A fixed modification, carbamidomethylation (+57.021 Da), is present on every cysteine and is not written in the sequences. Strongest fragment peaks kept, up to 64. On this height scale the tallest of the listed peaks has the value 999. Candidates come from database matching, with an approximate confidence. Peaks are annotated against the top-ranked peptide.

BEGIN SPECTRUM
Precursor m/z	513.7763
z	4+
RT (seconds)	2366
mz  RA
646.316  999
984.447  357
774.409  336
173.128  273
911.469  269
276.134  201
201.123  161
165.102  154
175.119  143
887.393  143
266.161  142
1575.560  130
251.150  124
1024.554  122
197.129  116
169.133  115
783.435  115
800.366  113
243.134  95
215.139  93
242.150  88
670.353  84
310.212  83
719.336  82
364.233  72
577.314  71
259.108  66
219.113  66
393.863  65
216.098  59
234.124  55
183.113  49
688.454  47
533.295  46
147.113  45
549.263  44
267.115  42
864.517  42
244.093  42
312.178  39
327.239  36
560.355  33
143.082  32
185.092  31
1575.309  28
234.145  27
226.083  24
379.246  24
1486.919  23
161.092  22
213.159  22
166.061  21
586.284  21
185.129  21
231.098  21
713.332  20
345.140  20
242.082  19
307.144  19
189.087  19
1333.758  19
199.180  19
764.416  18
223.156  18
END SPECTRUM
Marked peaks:
mz,ion
175.119,y1 +R
549.263,y5
646.316,y6 +P
774.409,y7 +K
911.469,y8 +H
1024.554,y9 +L
1333.758,y12 +PVL
276.134,b2 +FQ
719.336,b6
259.108,b2-NH3
310.212,int PVL
345.140,int TNE
364.233,int LLH
379.246,int LHK
560.355,int PVLLH
688.454,int PVLLHK
Likeliest peptide: FQVTNEPVLLHKPGSTER, very likely, 90%
Modified residues: none
Formula: C91H146N26O28
Theoretical neutral mass: 2051.0800 Da
Intensity explained: 43%
Cleavages seen: 8 of 17
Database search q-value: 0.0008
Protein match: Multifunctional fusion protein (A0A3Q0KGZ5)
Species: Schistosoma mansoni
Measured neutral mass: 2051.076 Da
Termini: one end was not made by the enzyme

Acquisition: Derived from Schistosoma mansoni. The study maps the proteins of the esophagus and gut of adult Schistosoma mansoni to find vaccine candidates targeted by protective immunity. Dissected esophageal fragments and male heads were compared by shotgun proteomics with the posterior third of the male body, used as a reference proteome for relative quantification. Sample details: material: esophageal fragment; time: adult, 45 days after mouse infection. Protease for the digest: trypsin.